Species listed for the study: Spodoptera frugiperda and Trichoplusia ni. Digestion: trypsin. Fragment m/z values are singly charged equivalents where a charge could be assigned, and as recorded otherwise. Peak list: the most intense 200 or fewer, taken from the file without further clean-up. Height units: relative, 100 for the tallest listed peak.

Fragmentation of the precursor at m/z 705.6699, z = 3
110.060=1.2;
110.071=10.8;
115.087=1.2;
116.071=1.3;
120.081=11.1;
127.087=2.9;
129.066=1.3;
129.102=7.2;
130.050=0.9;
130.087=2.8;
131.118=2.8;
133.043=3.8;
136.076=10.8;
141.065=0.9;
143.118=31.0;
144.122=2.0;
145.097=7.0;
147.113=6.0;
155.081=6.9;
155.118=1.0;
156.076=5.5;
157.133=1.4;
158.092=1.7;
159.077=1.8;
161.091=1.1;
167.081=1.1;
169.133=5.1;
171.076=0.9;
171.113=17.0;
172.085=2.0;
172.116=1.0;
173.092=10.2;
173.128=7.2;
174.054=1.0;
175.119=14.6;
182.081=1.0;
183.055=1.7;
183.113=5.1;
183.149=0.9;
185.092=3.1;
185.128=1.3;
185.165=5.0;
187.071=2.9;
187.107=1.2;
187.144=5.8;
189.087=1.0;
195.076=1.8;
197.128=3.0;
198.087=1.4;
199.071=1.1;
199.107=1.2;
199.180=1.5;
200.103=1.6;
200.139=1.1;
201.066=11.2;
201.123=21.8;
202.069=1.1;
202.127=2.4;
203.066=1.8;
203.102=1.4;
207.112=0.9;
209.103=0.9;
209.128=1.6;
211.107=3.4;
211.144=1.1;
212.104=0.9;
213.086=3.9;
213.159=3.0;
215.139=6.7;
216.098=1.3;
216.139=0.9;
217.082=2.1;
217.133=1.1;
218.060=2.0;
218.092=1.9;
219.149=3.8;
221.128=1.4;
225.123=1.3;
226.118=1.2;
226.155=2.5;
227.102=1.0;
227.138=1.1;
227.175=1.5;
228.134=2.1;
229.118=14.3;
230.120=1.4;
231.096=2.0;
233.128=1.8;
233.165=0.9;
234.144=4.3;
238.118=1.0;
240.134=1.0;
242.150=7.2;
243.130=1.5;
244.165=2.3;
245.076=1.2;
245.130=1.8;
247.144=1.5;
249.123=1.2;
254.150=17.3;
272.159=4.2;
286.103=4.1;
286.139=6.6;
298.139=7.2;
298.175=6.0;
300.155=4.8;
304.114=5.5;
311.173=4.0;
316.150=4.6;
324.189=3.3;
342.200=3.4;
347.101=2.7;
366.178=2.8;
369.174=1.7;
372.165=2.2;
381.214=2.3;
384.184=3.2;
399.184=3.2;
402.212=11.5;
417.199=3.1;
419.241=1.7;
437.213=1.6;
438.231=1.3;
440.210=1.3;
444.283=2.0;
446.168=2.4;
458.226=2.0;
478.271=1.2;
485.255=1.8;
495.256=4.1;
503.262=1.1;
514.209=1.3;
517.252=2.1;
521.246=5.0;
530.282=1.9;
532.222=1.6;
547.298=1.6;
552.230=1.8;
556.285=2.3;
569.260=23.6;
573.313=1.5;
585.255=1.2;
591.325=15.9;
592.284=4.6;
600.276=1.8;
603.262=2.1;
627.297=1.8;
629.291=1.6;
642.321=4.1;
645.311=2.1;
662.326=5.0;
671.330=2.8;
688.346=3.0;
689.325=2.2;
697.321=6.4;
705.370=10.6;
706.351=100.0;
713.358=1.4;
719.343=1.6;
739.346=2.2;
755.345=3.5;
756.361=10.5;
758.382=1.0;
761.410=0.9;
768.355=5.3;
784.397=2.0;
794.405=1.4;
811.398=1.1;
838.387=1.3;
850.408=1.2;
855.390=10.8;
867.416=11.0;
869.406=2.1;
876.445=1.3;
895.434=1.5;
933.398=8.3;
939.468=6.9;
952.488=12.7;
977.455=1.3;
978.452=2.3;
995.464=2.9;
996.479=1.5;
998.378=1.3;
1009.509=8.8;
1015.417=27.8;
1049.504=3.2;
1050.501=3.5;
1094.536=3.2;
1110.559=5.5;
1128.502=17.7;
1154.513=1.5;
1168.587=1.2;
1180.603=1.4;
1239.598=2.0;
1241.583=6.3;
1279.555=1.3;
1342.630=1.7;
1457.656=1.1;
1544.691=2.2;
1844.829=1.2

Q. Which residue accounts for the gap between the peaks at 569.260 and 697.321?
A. Gap of 128.061 observed, consistent with residue mass 128.059 for glutamine (Q).

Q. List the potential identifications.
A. ATVADLSDTLIC[+57.0215]SAQPC[+57.0215]HR (prob. 99%)

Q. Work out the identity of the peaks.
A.
imm. H: 110.07
imm. C(cam): 133.04
a2+: 145.10
b2-H2O+: 155.08
y1-NH3+: 158.09
b2+: 173.09
y1+: 175.12
a3+: 244.17
b3-H2O+: 254.15
b3+: 272.16
SDT-H2O internal: 286.10
VAD internal: 286.14
DLS-H2O internal: 298.14
ADL internal: 300.16
SDT internal: 304.11
DLS internal: 316.15
SAQP internal: 384.18
LSDT internal: 417.20
b5-H2O+: 440.21
b5+: 458.23
y4-NH3+: 552.23
y4+: 569.26
y5+: 697.32
y6+: 768.36
y7+: 855.39
y8+: 1015.42
y9+: 1128.50
y10+: 1241.58
y11+: 1342.63
y12+: 1457.66
y13+: 1544.69